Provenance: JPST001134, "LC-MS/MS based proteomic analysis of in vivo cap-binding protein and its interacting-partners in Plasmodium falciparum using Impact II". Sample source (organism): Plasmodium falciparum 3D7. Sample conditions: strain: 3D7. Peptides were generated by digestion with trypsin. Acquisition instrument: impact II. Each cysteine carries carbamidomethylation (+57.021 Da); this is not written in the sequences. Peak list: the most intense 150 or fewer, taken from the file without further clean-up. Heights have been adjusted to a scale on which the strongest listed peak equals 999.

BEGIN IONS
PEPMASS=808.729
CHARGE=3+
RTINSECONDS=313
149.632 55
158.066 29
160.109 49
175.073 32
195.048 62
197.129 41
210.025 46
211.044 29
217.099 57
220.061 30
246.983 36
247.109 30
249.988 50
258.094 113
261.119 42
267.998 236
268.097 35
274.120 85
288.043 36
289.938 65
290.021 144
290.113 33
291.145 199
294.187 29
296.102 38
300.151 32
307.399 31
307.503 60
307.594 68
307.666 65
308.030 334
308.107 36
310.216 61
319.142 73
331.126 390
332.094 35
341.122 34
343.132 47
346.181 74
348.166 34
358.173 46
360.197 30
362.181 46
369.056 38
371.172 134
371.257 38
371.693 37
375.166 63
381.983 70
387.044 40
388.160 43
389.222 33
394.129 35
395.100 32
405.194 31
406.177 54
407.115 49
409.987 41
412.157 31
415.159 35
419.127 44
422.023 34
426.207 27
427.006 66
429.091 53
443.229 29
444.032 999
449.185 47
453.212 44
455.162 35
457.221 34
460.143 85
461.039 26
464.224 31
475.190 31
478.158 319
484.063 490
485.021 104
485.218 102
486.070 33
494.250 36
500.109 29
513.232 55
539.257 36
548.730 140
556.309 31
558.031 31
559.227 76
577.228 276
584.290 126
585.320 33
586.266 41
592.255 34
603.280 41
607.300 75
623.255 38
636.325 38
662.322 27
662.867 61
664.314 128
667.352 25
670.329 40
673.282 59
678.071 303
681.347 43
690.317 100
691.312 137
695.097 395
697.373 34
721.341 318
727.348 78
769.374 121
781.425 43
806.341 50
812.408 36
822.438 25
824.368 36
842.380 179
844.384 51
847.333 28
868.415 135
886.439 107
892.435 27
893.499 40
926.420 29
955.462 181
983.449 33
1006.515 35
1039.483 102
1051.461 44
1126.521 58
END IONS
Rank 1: SDQM[+15.9949]VLPVPCLNVIN[+0.9840]GGSHAGNK
Posterior probability: 0.90
Modified residues: oxidation on M4 and deamidation on N15 | Formula: C101H166N30O35S2 | Share of listed intensity explained: 27% | Bond coverage: 11 of 22 | Protein's organism: Plasmodium falciparum | Order not shown by the fragments: S1-Q3, P7-V8, C10-V13, G17-H19, A20-K23
Identified fragments: a2 175.073 | internal VLP 310.216 | b3 331.126 | internal M[+15.9949]VL 360.197 | y4 389.222 | b4-H2O 460.143 | b4 478.158 | internal PCLN 485.218 | b5-CH4SO 513.232 | b5-H2O 559.227 | b5 577.228 | internal PCLNV 584.290 | a6 662.322 | y7 670.329 | b6-NH3 673.282 | b6 690.317 | internal PCLNVI 697.373 | y14^2+ 721.341 | y8 727.348 | b8-CH4SO 822.438 | y9-H2O 824.368 | y9 842.380 | b8-H2O 868.415 | b8 886.439 | y10 955.462